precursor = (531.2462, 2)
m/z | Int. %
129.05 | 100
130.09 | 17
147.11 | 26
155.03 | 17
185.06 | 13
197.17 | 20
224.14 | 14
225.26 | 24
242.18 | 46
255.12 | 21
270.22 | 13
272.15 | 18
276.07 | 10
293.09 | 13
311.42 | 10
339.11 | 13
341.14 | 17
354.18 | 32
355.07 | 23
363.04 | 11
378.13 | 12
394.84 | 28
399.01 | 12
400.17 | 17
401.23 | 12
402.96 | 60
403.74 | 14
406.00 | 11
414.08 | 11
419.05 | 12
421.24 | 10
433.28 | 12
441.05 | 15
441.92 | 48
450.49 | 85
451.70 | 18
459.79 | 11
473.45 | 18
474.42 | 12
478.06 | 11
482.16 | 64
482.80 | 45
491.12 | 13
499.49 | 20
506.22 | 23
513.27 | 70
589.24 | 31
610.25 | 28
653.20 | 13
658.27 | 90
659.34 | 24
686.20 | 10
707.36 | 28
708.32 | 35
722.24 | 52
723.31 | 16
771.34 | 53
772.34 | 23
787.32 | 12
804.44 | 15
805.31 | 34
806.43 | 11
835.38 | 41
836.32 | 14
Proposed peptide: QKFLCT[Phospho]NK (firm)
Calculated monoisotopic mass: 1060.4777 Da | Share of listed intensity explained: 32% | Backbone bonds with an ion: 4 of 7 | From protein: Lipoxygenase homology domain-containing protein 1 (Loxhd1, C8YR32) | Organism: Mus musculus | Measured neutral mass: 1060.478 Da | Stretches of unproven order: Q1-K2, L4-C5, T6-N7
Peak labels: {"y1": 147.11, "y3": 441.92, "y5": 658.27, "y6": 805.31, "y1-H2O": 129.05, "y6-H3PO4": 707.36, "y6-H2O": 787.32, "y6-H3PO4(2+)": 354.18, "y7-H3PO4": 835.38, "prec-H3PO4(2+)": 482.16, "y5+i": 659.34, "y6+i": 806.43, "y7-H3PO4+i": 836.32}

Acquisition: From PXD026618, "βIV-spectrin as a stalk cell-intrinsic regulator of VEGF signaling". The analysed material came from Mus musculus. Sample conditions: material: endothelial cells; extract: phosphopeptide enrichment, Fe-NTA. MS/MS acquired on Orbitrap Fusion Lumos. MS2 resolution: low (0.5 m/z tolerance).